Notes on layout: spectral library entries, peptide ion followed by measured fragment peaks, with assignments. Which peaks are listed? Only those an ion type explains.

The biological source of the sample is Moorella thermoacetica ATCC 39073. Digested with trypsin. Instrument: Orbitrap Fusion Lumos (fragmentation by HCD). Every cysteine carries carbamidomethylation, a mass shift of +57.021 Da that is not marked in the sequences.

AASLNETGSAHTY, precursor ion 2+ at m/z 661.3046
<pre>
#1 979.4230 [100] [y(9)]
#2 230.1137 [90] [b(3)]
#3 173.1286 [69] [internal SL-28]
#4 420.1883 [64] [y(3)]
#5 212.1031 [64] [b(3)-18]
#6 736.3220 [61] [y(7)]
#7 865.3564 [55] [y(8)]
#8 635.2810 [49] [y(6)]
#9 143.0818 [48] [b(2)]
#10 402.1758 [46] [y(3)-18]
#11 847.3596 [45] [y(8)-18]
#12 110.0717 [40] [imm. H]
#13 136.0760 [37] [imm. Y]
#14 962.3909 [31] [y(9)-17]
#15 115.0867 [30] [a(2)]
#16 325.1883 [29] [b(4)-18]
#17 718.3193 [28] [y(7)-18]
#18 961.4068 [27] [y(9)-18]
#19 201.1240 [27] [internal SL]
#20 343.1953 [19] [b(4)]
#21 1179.5428 [19] [y(11)]
#22 239.1161 [19] [internal HT]
#23 617.2657 [18] [y(6)-18]
#24 209.1039 [17] [internal AH]
#25 283.1327 [17] [y(2)]
#26 1092.4817 [15] [y(10)]
#27 159.0769 [15] [internal AS]
#28 315.2042 [15] [a(4)]
</pre>
Probability: 0.99

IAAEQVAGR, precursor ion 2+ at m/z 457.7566
<pre>
#1 730.3853 [100] [y(7)]
#2 801.4241 [71] [y(8)]
#3 175.1192 [64] [y(1)]
#4 185.1287 [39] [b(2)]
#5 530.3050 [39] [y(5)]
#6 157.1338 [36] [a(2)]
#7 659.3481 [33] [y(6)]
#8 402.2459 [23] [y(4)]
#9 303.1776 [18] [y(3)]
#10 158.0927 [13] [y(1)-17]
#11 513.2795 [9] [y(5)-17]
#12 201.0873 [9] [internal AE]
#13 232.1406 [9] [y(2)]
#14 173.0923 [9] [internal AE-28]
#15 329.1454 [8] [internal AEQ]
#16 256.1652 [8] [b(3)]
#17 143.1182 [7] [internal VA-28]
#18 641.3400 [7] [y(6)-18]
#19 171.1131 [7] [internal VA]
#20 286.1511 [6] [y(3)-17]
#21 215.1142 [6] [y(2)-17]
#22 258.1088 [5] [internal EQ]
#23 240.0976 [5] [internal EQ-18]
</pre>
Probability: 0.99

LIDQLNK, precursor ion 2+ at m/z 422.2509
<pre>
#1 199.1806 [100] [a(2)]
#2 617.3257 [95] [y(5)]
#3 244.0931 [60] [internal DQ]
#4 261.1560 [47] [y(2)]
#5 730.4091 [37] [y(6)]
#6 357.1759 [33] [internal IDQ]
#7 374.2403 [24] [y(3)]
#8 129.1025 [21] [y(1)-18]
#9 502.2990 [17] [y(4)]
#10 485.2712 [13] [y(4)-17]
#11 147.1129 [12] [y(1)]
#12 227.1751 [12] [b(2)]
#13 244.1286 [10] [y(2)-17]
#14 600.3008 [9] [y(5)-17]
#15 484.2895 [8] [y(4)-18]
#16 130.0867 [5] [y(1)-17]
#17 243.1451 [4] [y(2)-18]
#18 471.2206 [4] [internal DQLN]
#19 470.2615 [4] [b(4)]
#20 228.1340 [4] [internal LN]
</pre>
Probability: 0.99

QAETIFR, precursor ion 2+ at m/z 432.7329
<pre>
#1 423.7272 [100] [precursor-18^2+]
#2 665.3625 [92] [y(5)]
#3 322.1874 [85] [y(2)]
#4 536.3195 [84] [y(4)]
#5 175.1191 [68] [y(1)]
#6 435.2719 [52] [y(3)]
#7 215.1392 [47] [internal TI]
#8 647.3514 [40] [y(5)-18]
#9 736.3999 [37] [y(6)]
#10 305.1609 [32] [y(2)-17]
#11 182.0927 [30] [b(2)-18]
#12 183.0765 [21] [b(2)-17]
#13 120.0811 [20] [imm. F]
#14 213.0871 [15] [internal ET-18]
#15 172.1080 [14] [a(2)]
#16 158.0925 [13] [y(1)-17]
#17 187.1441 [12] [internal TI-28]
#18 312.1193 [10] [b(3)-17]
#19 231.0973 [10] [internal ET]
#20 311.1349 [10] [b(3)-18]
#21 413.1660 [9] [b(4)-17]
#22 412.1833 [8] [b(4)-18]
#23 197.1282 [7] [internal TI-18]
#24 525.2659 [7] [b(5)-18]
#25 200.1029 [6] [b(2)]
#26 418.2464 [5] [y(3)-17]
</pre>
Probability: 0.99